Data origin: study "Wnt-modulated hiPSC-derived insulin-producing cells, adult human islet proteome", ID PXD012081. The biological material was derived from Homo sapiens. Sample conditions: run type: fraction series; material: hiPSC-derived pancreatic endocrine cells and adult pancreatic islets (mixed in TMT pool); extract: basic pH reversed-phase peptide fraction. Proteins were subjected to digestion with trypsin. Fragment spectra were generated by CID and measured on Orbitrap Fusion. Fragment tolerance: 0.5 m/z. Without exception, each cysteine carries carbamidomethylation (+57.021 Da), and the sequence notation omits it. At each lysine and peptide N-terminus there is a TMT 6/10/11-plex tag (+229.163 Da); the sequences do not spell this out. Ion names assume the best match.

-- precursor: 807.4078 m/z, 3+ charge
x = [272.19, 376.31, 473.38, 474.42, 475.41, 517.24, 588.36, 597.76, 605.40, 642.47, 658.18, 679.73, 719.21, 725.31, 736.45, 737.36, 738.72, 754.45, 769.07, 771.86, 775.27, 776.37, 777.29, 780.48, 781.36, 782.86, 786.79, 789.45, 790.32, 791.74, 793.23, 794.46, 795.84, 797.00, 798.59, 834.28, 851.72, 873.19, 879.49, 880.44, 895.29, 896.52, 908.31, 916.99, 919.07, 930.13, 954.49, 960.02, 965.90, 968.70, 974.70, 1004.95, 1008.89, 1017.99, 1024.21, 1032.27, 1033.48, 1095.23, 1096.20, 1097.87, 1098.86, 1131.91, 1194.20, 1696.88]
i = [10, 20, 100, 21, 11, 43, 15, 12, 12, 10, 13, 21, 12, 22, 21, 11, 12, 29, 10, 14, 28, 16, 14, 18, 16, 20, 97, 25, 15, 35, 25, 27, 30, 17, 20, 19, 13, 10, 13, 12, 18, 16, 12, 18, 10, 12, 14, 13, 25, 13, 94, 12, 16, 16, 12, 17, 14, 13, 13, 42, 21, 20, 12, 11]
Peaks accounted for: y1 = 376.31, y2 = 473.38, y3 = 588.36, y4 = 725.31, y6 = 895.29, y12^2 = 851.72, b5 = 719.21, b6 = 834.28, b8 = 1095.23, b9^2 = 597.76, b12^2 = 791.74, b14^2 = 916.99, b15^2 = 974.70, b11-H2O^2 = 754.45, b12-H2O^2 = 782.86, y2 M+1 = 474.42
ID: ESGTDDFNVW(diox)IGLHDPK (85%)
Organism: Homo sapiens
Observed mass: 2419.202 Da
Order taken from the database: E1-D5, F7-N8, W10-I11